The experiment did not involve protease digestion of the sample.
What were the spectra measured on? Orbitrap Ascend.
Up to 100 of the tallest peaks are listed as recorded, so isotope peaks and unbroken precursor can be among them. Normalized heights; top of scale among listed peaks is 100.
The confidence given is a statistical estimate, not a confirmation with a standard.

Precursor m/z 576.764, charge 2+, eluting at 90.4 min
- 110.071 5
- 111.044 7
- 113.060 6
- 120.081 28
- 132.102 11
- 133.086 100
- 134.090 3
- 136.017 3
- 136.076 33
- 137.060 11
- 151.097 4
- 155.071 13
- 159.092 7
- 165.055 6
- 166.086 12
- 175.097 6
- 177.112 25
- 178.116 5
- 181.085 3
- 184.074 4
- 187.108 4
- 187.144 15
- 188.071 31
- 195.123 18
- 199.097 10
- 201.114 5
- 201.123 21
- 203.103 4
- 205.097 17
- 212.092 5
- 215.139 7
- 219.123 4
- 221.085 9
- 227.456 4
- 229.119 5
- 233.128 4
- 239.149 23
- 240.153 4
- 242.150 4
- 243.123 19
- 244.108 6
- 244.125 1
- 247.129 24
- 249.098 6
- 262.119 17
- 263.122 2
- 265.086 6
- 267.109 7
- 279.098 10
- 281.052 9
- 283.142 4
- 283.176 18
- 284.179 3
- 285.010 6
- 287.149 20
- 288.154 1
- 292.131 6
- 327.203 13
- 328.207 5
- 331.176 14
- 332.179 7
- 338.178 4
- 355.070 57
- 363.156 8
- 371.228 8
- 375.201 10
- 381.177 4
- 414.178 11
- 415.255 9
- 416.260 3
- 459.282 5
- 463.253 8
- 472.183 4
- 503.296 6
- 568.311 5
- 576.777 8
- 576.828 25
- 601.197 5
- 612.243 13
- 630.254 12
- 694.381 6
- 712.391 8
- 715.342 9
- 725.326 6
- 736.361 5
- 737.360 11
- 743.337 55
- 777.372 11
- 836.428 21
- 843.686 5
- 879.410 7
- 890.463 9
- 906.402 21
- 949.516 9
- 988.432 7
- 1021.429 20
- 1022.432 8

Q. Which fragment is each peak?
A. y1 at 132.102, y2 at 247.129, b2 at 267.109, b3 at 414.178, b5 at 630.254, b6 at 743.337, b7 at 906.402, b8 at 1021.429, y2-18 at 229.119, b2-18 at 249.098, b5-18 at 612.243, b6-18 at 725.326, a6 at 715.342, H immonium at 110.071, F immonium at 120.081, Y immonium at 136.076, b8 M+1 at 1022.432

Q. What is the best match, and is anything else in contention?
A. EHFTDLYDI (99%)

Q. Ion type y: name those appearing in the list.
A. y1 and y2.

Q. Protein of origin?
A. Clathrin heavy chain 1 (CLTC, Q00610), residues 628 to 636.

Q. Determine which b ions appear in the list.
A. b2, b3, b5, b6, b7 and b8.